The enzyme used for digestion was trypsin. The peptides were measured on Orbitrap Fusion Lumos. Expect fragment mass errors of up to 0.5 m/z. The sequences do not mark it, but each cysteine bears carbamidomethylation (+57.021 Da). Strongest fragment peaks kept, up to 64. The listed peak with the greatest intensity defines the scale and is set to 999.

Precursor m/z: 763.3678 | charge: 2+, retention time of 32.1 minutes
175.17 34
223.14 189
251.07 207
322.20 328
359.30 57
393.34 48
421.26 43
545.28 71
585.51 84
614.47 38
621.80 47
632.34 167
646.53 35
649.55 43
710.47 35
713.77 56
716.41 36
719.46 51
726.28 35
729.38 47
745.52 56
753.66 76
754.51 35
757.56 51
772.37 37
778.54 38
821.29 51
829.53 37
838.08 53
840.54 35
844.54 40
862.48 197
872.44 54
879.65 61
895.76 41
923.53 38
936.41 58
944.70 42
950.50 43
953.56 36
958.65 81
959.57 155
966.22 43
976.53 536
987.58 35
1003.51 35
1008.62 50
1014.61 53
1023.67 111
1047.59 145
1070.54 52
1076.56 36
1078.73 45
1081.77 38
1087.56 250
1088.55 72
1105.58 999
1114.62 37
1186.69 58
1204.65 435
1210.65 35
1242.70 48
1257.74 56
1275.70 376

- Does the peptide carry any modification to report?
  No modifications to list.

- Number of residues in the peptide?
  13 residues long.

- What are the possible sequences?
  SYAVENTESWALR
Posterior probability: 99%

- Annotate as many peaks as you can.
  y1 = 175.17, y3 = 359.30, y4 = 545.28, y5 = 632.34, y7 = 862.48, y8 = 976.53, y9 = 1105.58, y10 = 1204.65, y11 = 1275.70, b2 = 251.07, b3 = 322.20, b4 = 421.26, y5-H2O = 614.47, y7-H2O = 844.54, y8-H2O = 958.65, y8-NH3 = 959.57, y9-H2O = 1087.56, y10-H2O = 1186.69, y11-H2O = 1257.74, a2 = 223.14, a4 = 393.34

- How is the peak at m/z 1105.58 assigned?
  The peak at m/z 1105.58 is y9: the last 9 residues (ENTESWALR), charge 1+.

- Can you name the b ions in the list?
  b2, b3 and b4.

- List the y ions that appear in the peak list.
  y1, y3, y4, y5, y7, y8, y9, y10 and y11.